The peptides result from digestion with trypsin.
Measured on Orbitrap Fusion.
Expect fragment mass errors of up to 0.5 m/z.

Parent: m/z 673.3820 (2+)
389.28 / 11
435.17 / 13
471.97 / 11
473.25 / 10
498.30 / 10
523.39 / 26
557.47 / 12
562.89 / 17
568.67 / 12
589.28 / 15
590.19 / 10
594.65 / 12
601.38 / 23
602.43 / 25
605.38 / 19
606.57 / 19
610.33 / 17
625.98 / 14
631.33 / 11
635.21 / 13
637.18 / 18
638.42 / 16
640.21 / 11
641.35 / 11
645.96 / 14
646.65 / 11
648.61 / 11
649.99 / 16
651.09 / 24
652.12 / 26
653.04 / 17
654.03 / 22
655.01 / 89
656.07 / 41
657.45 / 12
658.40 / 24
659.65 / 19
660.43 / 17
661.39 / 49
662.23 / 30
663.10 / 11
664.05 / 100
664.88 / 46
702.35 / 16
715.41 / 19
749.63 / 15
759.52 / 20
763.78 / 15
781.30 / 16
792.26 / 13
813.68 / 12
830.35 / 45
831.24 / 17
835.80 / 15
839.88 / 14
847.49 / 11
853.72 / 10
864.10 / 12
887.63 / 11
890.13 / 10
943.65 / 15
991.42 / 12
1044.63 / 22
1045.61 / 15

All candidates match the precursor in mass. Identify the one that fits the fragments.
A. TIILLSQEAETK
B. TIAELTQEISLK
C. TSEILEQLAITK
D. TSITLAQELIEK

D.

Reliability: 0.98
Peak annotations:
389.28  y3
631.33  y5
759.52  y6
830.35  y7
943.65  y8
1044.63  y9
715.41  b7
498.30  b5-H2O
664.05  parent-H2O²⁺
831.24  y7+i
1045.61  y9+i